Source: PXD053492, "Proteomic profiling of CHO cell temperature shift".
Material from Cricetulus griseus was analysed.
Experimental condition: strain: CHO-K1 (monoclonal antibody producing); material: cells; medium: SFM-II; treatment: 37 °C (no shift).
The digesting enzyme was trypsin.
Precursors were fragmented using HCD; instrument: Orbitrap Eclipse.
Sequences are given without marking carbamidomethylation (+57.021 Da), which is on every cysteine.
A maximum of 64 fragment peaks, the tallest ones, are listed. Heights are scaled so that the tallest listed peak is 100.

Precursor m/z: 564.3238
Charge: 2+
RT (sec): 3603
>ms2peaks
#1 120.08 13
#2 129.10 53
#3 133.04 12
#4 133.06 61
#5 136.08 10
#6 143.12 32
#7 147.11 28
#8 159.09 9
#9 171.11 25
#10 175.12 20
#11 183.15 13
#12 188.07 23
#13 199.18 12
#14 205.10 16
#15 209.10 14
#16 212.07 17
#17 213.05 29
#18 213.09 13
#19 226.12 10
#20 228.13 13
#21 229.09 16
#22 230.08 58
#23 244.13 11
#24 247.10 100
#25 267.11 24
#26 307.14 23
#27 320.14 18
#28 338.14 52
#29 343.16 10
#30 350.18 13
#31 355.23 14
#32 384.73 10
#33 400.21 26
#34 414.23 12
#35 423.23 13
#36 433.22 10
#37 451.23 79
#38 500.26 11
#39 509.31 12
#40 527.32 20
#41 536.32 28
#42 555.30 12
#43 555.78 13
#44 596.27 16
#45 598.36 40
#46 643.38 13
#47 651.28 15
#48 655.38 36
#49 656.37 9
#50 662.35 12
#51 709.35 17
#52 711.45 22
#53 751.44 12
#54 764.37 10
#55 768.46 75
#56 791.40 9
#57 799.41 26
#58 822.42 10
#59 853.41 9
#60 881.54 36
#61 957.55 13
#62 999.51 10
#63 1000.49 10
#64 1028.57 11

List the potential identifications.
- VADKIQLINN - 0.99

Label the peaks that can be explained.
mz,ion
133.06,y1
143.12,a2
171.11,b2
229.09,y2-H2O
230.08,y2-NH3
247.10,y2
343.16,y3-NH3
355.23,int(IQL)
384.73,b7 2+
414.23,b4
509.31,b5-H2O
527.32,b5
655.38,b6
751.44,b7-NH3
768.46,b7
881.54,b8
1028.57,y9

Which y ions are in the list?
y1, y2 and y9.